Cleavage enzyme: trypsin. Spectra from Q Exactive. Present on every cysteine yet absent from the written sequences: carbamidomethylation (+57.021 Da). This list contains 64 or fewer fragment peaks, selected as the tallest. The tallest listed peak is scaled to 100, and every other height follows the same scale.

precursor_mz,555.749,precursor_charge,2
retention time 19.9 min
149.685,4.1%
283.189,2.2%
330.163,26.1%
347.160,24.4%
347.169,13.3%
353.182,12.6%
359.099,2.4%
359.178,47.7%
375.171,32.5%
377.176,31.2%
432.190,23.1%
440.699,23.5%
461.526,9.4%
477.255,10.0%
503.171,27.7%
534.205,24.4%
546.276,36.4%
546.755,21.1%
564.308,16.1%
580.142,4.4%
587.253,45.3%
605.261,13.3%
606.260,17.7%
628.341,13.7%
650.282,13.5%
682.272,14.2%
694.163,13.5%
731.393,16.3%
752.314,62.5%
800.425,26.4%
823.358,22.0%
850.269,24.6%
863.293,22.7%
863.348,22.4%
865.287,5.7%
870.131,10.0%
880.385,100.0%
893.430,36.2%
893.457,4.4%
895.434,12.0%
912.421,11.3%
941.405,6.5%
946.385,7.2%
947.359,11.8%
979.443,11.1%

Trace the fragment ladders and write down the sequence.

For precursor m/z 555.749 and charge 2+: neutral mass 1109.483 Da.

y series | from C-terminus | start H2O + H+ (19.018):
y 347.169: +328.151 = an open gap
y 605.261: +258.092 = tentatively E + E
y 752.314: +147.053 = F
y 880.385: +128.071 = Q
y 979.443: +99.058 = V
Spacing between the final y ion and MH+: 131.05 = M

From these steps alone: MVQF(258.092 Da)(328.151 Da).

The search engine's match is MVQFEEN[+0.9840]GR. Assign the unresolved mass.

- EE: calculated 258.085, observed 258.092
- N[+0.9840]GR: calculated 328.150, observed 328.151
Calculated mass 1109.481 Da; observed 1109.483 Da.

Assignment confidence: highly likely, 90%
Fragment matches:
* 347.169 = y3
* 359.178 = b3
* 432.190 = y7-NH3++
* 440.699 = y7++
* 546.755 = parent-H2O++
* 587.253 = y5-H2O
* 605.261 = y5
* 752.314 = y6
* 863.348 = y7-NH3
* 880.385 = y7
* 979.443 = y8